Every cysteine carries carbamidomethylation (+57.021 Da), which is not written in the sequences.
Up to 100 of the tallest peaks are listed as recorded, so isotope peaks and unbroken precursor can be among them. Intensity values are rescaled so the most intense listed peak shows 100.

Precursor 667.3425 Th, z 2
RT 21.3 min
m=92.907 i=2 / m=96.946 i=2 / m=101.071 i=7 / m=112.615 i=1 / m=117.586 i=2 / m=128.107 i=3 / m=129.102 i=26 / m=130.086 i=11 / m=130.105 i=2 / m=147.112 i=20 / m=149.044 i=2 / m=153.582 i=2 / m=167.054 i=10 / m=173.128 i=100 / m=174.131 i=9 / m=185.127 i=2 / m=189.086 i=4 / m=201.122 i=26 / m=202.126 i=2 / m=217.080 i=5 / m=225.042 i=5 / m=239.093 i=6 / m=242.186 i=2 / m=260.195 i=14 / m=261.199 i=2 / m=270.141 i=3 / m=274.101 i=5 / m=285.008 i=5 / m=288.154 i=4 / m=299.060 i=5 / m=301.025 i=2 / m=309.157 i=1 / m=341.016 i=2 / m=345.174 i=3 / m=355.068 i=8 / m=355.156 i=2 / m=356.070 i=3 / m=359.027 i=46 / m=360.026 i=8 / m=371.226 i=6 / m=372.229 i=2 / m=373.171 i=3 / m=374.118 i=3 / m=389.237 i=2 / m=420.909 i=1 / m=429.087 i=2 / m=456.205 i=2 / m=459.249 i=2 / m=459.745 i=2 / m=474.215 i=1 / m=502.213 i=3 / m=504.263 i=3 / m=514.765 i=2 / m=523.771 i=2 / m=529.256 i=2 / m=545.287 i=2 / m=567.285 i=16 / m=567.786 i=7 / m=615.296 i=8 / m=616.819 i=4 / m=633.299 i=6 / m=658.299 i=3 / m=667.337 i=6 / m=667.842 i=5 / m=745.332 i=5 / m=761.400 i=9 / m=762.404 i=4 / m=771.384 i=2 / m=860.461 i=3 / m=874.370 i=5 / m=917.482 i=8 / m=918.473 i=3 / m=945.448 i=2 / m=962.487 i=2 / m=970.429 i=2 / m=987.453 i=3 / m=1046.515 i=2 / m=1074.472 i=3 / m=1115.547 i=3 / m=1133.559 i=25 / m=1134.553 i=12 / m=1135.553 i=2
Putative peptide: TVSEGVKEDELK
Match confidence: confident
Other contenders: none
Intensity explained: 68%; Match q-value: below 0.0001; Organism: Nitrospira moscoviensis; Precursor neutral mass: 1332.670 Da; Order not shown by the fragments: none
Fragment assignments:
147.112 y1
260.195 y2
389.237 y3
504.263 y4
633.299 y5
761.400 y6
860.461 y7
917.482 y8
459.249 y8++
523.771 y9++
1133.559 y10
567.285 y10++
616.819 y11++
201.122 b2
288.154 b3
474.215 b5
945.448 b9
129.102 y1-H2O
130.086 y1-NH3
242.186 y2-H2O
371.226 y3-H2O
615.296 y5-H2O
514.765 y9-H2O++
1115.547 y10-H2O
270.141 b3-H2O
456.205 b5-H2O
173.128 a2
189.086 internal-SE-CO
217.080 internal-SE
274.101 internal-SEG
355.156 internal-KED-H2O
373.171 internal-KED
374.118 internal-EDE
502.213 internal-KEDE
130.105 y1-H2O isotope
174.131 a2 isotope
202.126 b2 isotope
261.199 y2 isotope
372.229 y3-H2O isotope
567.786 y10++ isotope
762.404 y6 isotope
1134.553 y10 isotope
1135.553 y10 2nd isotope

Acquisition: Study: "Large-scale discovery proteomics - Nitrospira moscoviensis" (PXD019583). Origin (species): Nitrospira moscoviensis. Sample conditions: run type: fraction series; strain: M-1; genome: NZ_CP011801.1; material: cells; medium: NOB mineral salts medium with nitrite; setting: membrane bioreactor, steady state; extract: soluble protein fraction, high pH reversed-phase fractionated; fraction: high pH fraction 8. The protease here was trypsin. The instrument was Q Exactive.